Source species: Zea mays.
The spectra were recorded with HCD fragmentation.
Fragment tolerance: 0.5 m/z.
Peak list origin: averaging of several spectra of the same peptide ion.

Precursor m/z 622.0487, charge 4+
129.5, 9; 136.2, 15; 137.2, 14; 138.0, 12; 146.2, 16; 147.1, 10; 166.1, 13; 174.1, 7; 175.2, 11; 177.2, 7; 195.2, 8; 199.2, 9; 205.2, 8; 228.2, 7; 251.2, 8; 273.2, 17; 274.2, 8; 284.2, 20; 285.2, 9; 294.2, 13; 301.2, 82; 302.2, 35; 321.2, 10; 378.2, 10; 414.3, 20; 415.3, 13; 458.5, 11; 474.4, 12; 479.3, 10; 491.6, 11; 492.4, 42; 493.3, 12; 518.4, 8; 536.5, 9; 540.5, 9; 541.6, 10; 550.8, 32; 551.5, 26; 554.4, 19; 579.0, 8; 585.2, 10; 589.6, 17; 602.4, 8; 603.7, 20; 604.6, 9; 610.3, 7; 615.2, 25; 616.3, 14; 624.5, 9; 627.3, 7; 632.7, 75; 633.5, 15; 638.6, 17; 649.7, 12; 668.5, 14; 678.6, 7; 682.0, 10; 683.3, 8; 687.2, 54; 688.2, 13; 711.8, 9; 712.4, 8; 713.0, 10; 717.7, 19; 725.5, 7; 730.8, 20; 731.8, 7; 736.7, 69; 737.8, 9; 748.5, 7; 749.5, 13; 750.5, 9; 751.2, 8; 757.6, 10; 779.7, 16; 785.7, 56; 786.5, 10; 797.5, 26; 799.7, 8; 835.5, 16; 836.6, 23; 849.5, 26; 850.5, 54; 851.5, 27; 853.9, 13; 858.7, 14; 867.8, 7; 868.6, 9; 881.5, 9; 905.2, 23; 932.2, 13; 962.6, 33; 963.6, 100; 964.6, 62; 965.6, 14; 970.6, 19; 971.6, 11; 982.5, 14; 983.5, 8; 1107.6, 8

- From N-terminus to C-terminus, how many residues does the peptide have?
  It contains 23 residues.

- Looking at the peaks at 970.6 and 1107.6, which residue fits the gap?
  Subtraction gives 137.0, which matches the residue mass of histidine (H) (137.1).

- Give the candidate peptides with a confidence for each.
  MFGFGHHGQNPPAHGGVHQPTFK
Reliability: 99%

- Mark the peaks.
  y2 at 294.2; y3-NH3 at 378.2; y4 at 492.4; y4 isotope at 493.3; y5-H2O at 602.4; y12²⁺ at 638.6; y13²⁺ at 687.2; y21³⁺ at 736.7; y6 at 757.6; y22³⁺ at 785.7; y16²⁺ at 836.6; y17²⁺ at 905.2; y9 at 970.6; y9 isotope at 971.6; y10 at 1107.6

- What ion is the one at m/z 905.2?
  m/z 905.2 is labelled y17²⁺, which refers to the last 17 residues (HGQNPPAHGGVHQPTFK), charge 2+.

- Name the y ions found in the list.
  y2, y4, y6, y9, y10, y12, y13, y16, y17, y21 and y22.